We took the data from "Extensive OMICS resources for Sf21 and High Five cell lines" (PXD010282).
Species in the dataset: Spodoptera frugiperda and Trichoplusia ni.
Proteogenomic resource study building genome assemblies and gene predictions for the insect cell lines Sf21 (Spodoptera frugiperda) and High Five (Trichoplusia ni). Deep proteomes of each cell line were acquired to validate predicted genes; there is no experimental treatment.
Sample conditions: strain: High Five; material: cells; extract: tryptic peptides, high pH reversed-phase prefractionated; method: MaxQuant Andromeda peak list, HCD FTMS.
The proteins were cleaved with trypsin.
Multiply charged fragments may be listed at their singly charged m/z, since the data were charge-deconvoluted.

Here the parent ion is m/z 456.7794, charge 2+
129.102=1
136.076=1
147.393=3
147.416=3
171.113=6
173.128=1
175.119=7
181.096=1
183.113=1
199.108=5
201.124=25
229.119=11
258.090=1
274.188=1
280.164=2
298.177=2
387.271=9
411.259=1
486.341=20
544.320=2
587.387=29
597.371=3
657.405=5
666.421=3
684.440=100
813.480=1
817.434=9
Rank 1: VEPTVIVR
Assignment confidence: very high, 99%
Molecular formula: C41H73N11O12
Theoretical neutral mass: 911.5440 Da
Error: +0.3 ppm
Matched intensity: 86%
Bonds covered: 7 of 7
From protein: Sex-regulated protein janus-A (LOC113496671, A0A7E5VUE7)
Location: 63-70
Taxon: Trichoplusia ni
Peptide ends: one end was not made by the enzyme
Order not shown by the fragments: none
Interpreted peaks:
- internal-PT-CO, 171.113
- y(1), 175.119
- internal-PT-H2O, 181.096
- internal-PT, 199.108
- a(2), 201.124
- b(2), 229.119
- y(2), 274.188
- a(3), 298.177
- y(3), 387.271
- internal-PTVI, 411.259
- y(4), 486.341
- y(5), 587.387
- y(6), 684.440
- y(7), 813.480